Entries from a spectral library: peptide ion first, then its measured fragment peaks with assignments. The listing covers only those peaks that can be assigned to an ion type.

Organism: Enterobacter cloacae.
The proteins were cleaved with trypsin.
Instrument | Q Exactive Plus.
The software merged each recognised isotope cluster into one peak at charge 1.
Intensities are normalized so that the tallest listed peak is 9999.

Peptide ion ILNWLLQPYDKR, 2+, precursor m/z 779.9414
    (136.076,5219) Imm-Y
    (159.092,2190) Imm-W
    (175.119,3789) y1
    (199.181,3510) a2
    (227.176,2802) b2
    (228.135,1279) int LN
    (273.135,1765) int NW-28
    (301.131,1462) int NW
    (303.215,7304) y2
    (341.218,3711) b3
    (414.214,4006) int LNW
    (499.306,1896) a4
    (510.274,1058) b4-17
    (527.299,3012) b4
    (640.387,682) b5
    (661.335,666) y5-17
    (678.360,9999) y5
    (723.413,649) y11^2
    (789.400,1761) y6-17
    (806.423,5434) y6
    (919.500,7680) y7
    (1032.593,6703) y8
    (1218.658,2456) y9
    (1332.698,2656) y10
Estimated confidence: 0.99

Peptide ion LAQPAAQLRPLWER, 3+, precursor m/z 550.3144
    (141.101,132) int PA-28
    (157.134,735) a2
    (158.092,101) y1-17
    (159.091,264) Imm-W
    (169.097,143) int PA
    (175.119,994) y1
    (183.149,180) int PL-28
    (185.129,590) b2
    (200.103,201) int AQ
    (211.144,104) int PL
    (313.188,201) b3
    (446.254,142) y11^3
    (700.378,371) y5
    (723.906,160) y12-18^2
    (724.399,516) y12-17^2
    (839.447,104) y6-17
    (969.571,219) y7
    (1080.600,129) y8-17
    (1097.631,799) y8
    (1151.635,144) y9-17
    (1168.660,511) y9
    (1239.698,1082) y10
    (1319.729,537) y11-17
    (1336.752,9999) y11
    (1446.802,1916) y12-18
    (1464.811,1338) y12
    (1535.847,1349) y13
Estimated confidence: 0.99